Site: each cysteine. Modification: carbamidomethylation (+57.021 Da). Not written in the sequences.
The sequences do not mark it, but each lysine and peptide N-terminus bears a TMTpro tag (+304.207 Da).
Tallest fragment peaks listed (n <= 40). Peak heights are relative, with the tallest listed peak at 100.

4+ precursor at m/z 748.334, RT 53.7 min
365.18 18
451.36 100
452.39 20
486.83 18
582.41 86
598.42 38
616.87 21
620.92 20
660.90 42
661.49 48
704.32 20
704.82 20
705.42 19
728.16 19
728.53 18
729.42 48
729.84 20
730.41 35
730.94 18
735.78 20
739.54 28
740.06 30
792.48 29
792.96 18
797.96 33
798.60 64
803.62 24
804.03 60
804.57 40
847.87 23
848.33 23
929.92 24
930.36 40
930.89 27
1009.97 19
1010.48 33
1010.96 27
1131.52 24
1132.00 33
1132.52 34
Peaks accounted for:
m/z 451.36: y1 +K
m/z 598.42: y2 +M(ox)
m/z 729.42: y3 +M
m/z 365.18: y3++
m/z 1132.52: y6 +CN(deam)Q
m/z 792.48: y10++
m/z 660.90: b10++
m/z 704.82: b11++ +S
m/z 848.33: b14++ +SSN
m/z 930.36: b15++ +Y
m/z 1009.97: b16++ +C
m/z 1131.52: b18++ +N(deam)Q
m/z 486.83: y5++ or b6-H2O++
Leading candidate: QHMDSSTSAASSSNYCN(deam)QMM(ox)K (uncertain); or QHMDSSTSAASSSNYCNQ(deam)MM(ox)K (outside chance); or QHMDSSTSAASSSNYCNQ(deam)M(ox)MK (outside chance)
Too few site-determining ions to place the modification firmly.
Organism: Bos taurus
Precursor neutral mass: 2989.307 Da

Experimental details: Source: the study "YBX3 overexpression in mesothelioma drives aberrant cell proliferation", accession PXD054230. Species: Homo sapiens. Sample details: material: cultured cells; extract: OOPS interface (RNA-bound proteins); mixed conditions: mesothelioma patient-derived cell lines 7T, 8T, 13T and healthy primary control cells. Protease for the digest: trypsin. Instrument = Orbitrap Fusion Lumos; fragmentation = CID. The fragment scans are low resolution (about ±0.5 m/z).